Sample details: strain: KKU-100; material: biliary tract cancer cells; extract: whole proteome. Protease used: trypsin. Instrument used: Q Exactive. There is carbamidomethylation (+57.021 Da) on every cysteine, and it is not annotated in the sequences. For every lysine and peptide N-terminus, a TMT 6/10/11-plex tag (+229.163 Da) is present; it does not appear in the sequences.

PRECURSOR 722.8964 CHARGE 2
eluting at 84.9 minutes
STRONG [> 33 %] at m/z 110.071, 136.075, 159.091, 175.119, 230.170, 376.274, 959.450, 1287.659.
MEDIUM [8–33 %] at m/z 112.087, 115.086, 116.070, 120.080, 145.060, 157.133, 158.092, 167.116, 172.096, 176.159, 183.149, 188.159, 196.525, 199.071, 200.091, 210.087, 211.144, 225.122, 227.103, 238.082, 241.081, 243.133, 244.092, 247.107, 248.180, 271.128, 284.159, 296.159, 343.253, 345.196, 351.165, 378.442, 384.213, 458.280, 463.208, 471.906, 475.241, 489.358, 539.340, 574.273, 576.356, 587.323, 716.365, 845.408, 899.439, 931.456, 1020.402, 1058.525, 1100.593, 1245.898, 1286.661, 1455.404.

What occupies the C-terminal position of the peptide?
Arginine (R)

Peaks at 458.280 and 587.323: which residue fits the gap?
That is a gap of 129.043, so it matches glutamate (E) (residue mass 129.043).

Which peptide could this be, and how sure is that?
DLEEENVVLR (almost certain)

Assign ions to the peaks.
175.119	y1+
230.170	whole tag
959.450	b6+
845.408	b5+
587.323	b3+
345.196	b1+
1100.593	y9+
158.092	y1-NH3+
716.365	b4+
931.456	a6+
1058.525	b7+
458.280	b2+
112.087	imm(R-NH3)

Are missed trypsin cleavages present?
The peptide contains none.